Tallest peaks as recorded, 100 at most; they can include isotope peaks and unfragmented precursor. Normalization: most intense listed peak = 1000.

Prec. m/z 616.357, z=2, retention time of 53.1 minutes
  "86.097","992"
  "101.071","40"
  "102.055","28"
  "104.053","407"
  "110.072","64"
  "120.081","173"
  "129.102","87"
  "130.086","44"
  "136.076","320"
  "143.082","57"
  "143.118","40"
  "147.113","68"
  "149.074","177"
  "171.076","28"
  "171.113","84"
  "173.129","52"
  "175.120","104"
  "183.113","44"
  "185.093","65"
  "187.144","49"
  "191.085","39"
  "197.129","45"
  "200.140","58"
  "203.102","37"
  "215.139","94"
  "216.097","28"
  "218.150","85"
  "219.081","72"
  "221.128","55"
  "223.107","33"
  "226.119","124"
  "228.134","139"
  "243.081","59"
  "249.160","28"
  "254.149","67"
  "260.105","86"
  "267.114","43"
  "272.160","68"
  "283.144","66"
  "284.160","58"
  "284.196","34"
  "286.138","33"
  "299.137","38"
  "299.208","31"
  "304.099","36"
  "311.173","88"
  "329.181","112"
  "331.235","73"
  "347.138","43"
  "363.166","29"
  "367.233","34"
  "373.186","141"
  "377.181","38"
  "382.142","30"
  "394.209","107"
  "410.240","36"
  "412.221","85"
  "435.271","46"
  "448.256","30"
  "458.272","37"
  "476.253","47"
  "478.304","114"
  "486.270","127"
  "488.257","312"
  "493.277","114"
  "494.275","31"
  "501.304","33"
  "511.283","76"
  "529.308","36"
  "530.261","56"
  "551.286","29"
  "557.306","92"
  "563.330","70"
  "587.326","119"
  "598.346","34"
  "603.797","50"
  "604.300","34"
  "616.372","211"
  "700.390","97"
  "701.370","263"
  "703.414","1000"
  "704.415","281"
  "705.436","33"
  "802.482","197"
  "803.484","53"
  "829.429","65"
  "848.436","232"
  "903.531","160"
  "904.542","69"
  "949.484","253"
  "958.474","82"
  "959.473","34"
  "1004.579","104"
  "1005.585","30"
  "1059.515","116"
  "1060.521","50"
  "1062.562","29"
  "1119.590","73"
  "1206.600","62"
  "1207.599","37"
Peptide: GGLTTVPQFLAK (99%)
PTMs: none; Molecular formula: C57H94N14O16; Calculated monoisotopic mass: 1230.6972 Da; Matched intensity: 45%; Cleavages seen: 8 of 11; Observed mass: 1230.699 Da; Order not fixed by the main ion series: G1-L3, P7-Q8
Assigned peaks:
| m/z | ion |
|---|---|
| 703.414 | y6 |
| 86.097 | immonium L/I |
| 704.415 | y6 iso1 |
| 802.482 | y7 |
| 120.081 | immonium F |
| 903.531 | y8 |
| 373.186 | int(PQF) |
| 228.134 | b3 |
| 486.270 | int(PQFL) |
| 478.304 | y4 |
| 329.181 | b4 |
| 1004.579 | y9 |
| 557.306 | int(PQFLA) |
| 311.173 | b4-H2O |
| 129.102 | y1-H2O |
| 218.150 | y2 |
| 412.221 | b5-H2O |
| 511.283 | b6-H2O |
| 331.235 | y3 |
| 904.542 | y8 iso1 |
| 147.113 | y1 |
| 272.160 | int(GLT) |
| 254.149 | int(GLT-H2O) |
| 200.140 | a3 |
| 803.484 | y7 iso1 |
| 130.086 | y1-NH3 |
| 101.071 | immonium Q |
| 1005.585 | y9 iso1 |
Looks chimeric with: IGLTFNVGANAR (2+), giving b2 171.113, y1 175.120, b3 284.196, y5 488.257, y6 587.326, y7 701.370, y8 848.436, y9 949.484, y11 1119.590

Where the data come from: Species: Maribacter sp. MAR_2009_72. Sample conditions: strain: MAR_2009_72 (DSM 29384); material: cells; medium: HaHa_100V with 0.3 g/L casamino acids; treatment: galactose; dose: 2 g/L; time: harvest at OD600 0.25. Protein cleavage by trypsin. Mass spectrometer Q Exactive HF, fragmentation HCD.